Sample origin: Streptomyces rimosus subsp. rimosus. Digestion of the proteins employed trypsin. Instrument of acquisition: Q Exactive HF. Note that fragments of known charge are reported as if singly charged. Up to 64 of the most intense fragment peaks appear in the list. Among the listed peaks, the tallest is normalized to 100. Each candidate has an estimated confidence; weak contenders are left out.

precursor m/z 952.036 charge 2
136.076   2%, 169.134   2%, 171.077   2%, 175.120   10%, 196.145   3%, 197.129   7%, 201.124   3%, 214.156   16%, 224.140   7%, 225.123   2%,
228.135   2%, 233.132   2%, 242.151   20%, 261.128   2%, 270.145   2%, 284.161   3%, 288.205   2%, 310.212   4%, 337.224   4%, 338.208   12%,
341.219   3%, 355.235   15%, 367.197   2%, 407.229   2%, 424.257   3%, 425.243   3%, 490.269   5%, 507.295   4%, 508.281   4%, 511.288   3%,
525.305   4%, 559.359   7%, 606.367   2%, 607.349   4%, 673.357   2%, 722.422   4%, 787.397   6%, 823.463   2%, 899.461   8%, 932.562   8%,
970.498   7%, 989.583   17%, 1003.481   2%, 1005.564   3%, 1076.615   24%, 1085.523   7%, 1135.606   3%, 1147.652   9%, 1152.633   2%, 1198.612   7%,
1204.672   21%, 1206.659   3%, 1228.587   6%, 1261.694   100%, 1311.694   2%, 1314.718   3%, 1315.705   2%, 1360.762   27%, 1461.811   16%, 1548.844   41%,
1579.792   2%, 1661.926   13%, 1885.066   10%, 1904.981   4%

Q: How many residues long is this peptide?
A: Its length is 19 residues.

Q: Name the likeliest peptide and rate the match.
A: {"QLISTVGGASGPLYGTLLR": "99%"}

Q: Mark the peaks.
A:
175.12,y1
288.21,y2
559.36,y5
722.42,y6
932.56,y8
989.58,y9
1076.62,y10
1147.65,y11
1204.67,y12
1261.69,y13
1360.76,y14
1461.81,y15
1548.84,y16
1661.93,y17
242.15,b2
355.24,b3
224.14,b2-H2O
225.12,b2-NH3
337.22,b3-H2O
338.21,b3-NH3
424.26,b4-H2O
425.24,b4-NH3
525.31,b5-H2O
214.16,a2
201.12,int(IS)
136.08,imm(Y)

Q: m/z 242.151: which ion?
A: m/z 242.151: b2, the first 2 residues (QL), charge 1+.